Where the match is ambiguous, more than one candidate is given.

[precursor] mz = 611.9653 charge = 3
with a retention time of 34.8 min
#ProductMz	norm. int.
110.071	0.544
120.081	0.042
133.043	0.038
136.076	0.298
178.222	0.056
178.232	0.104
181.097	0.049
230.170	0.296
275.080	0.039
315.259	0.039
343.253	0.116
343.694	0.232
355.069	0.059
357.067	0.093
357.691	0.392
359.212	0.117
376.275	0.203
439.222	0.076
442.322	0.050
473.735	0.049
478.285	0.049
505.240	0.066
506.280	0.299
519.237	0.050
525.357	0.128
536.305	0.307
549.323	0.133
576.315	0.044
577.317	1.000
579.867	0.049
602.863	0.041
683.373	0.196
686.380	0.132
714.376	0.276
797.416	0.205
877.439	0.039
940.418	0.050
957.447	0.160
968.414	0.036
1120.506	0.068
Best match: (tmt)-EFAHYC(cam)NFC(cam)K(tmt) (almost certain, 99%)
Modifications: a TMT 6/10/11-plex tag on the N-terminus, carbamidomethylation on C6, carbamidomethylation on C9 and a TMT 6/10/11-plex tag on K10
Precursor error: -0.2 ppm
Bond coverage: 9 of 9
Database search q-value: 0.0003
Protein: Four and a half LIM domains protein 5 (Fhl5, Q6AXT1)
Position in protein: 158-167
Order not fixed by the main ion series: none
Fragment matches: 376.275: y1, 536.305: y2, 683.373: y3, 797.416: y4, 957.447: y5, 1120.506: y6, 359.212: b1, 506.280: b2, 577.317: b3, 714.376: b4, 357.691: b4^2+, 877.439: b5, 439.222: b5^2+, 519.237: b6^2+, 940.418: y5-17, 478.285: a2, 549.323: a3, 686.380: a4, 275.080: C(cam)N internal, 110.071: imm(H), 120.081: imm(F), 133.043: imm(C(cam)), 136.076: imm(Y), 230.170: whole tag

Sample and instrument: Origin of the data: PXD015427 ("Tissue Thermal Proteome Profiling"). The biological source of the sample is Rattus norvegicus. Digestion: trypsin. Measured on Q Exactive (HCD).